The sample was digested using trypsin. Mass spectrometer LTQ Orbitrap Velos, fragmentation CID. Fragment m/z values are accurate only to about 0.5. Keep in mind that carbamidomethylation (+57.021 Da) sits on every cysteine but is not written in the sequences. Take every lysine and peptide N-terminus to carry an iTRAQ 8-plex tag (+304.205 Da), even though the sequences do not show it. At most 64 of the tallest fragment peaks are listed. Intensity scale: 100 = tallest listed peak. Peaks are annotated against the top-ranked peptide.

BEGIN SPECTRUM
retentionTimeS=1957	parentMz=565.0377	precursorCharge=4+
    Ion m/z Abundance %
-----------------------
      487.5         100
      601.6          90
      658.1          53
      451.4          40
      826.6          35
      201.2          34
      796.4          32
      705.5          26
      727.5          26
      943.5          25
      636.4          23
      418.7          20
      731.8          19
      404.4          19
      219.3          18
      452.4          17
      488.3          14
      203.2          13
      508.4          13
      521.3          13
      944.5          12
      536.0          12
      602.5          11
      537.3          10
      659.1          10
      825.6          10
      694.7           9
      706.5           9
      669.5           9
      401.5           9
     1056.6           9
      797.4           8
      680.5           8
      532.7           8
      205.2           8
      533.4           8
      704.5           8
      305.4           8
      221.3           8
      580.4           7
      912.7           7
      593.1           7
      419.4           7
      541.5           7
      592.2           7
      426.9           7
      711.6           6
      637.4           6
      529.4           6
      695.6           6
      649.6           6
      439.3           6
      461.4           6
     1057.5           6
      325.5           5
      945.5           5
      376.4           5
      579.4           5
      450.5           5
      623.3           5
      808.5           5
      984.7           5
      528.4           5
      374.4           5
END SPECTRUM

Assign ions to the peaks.
451.4	y1
508.4	y2
487.5	y6 2+
601.6	y8 2+
401.5	y8 3+
658.1	y9 2+
731.8	y10 2+
521.3	b2
636.4	b3
796.4	b4
943.5	b5
1056.6	b6
711.6	b9 2+
637.4	b3 iso1
797.4	b4 iso1
944.5	b5 iso1
1057.5	b6 iso1

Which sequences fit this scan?
SEDCFILDHGRDGK (confidence 99%)

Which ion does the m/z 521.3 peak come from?
Ion: b2. m/z: 521.3. Corresponds to the first 2 residues (SE), charge 1+.

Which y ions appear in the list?
y1, y2, y6, y8, y9 and y10.